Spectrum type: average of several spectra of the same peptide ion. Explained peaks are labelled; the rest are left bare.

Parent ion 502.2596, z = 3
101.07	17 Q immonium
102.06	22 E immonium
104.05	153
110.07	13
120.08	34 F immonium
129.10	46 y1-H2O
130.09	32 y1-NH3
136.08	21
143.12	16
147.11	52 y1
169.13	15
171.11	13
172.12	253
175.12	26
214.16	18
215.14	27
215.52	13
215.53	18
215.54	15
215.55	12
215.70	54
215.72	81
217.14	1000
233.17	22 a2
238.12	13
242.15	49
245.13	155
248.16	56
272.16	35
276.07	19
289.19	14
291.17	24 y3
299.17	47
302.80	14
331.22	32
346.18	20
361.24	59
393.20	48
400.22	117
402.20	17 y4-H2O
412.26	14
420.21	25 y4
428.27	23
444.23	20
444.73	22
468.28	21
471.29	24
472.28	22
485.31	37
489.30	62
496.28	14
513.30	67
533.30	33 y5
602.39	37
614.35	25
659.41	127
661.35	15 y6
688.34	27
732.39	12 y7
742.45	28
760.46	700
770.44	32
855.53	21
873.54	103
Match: IFGPTEGAAQLEGSK (high, 90%)
Chemical formula: C66H105N17O23; Calculated monoisotopic mass: 1503.7569 Da

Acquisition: The specimen is from Escherichia coli. The experiment used HCD for fragmentation.